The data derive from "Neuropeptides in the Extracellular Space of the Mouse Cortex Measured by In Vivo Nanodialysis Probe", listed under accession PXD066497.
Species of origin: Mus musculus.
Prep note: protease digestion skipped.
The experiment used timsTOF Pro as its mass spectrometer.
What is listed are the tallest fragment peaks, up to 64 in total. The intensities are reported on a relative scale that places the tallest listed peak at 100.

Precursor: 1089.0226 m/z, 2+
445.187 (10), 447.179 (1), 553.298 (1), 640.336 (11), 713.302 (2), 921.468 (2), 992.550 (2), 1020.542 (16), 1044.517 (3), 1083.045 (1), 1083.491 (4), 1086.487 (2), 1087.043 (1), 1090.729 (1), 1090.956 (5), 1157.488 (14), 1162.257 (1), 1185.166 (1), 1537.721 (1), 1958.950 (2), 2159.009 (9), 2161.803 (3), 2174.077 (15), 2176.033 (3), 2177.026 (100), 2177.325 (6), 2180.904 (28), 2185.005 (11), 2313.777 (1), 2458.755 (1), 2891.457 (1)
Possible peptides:
  LDRPASPPSVPGGSQQGTPEEA, 0.90
Elemental formula: C91H145N27O35
Monoisotopic mass: 2176.0396 Da
Mass error: -4.1 ppm
Backbone bonds with an ion: 7 of 21
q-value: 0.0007
Organism: Mus musculus
Observed mass: 2176.031 Da
Residues whose order the peaks leave open: L1-A5, P7-S9, P11-T18, P19-E20
Peak labels: 2177.026: prec | 1020.542: b10 | 1157.488: y12 | 640.336: b6 | 445.187: y4 | 1044.517: b21++ | 1958.950: b20 | 921.468: b9 | 713.302: y7-H2O | 992.550: a10 | 553.298: b5 | 1537.721: y16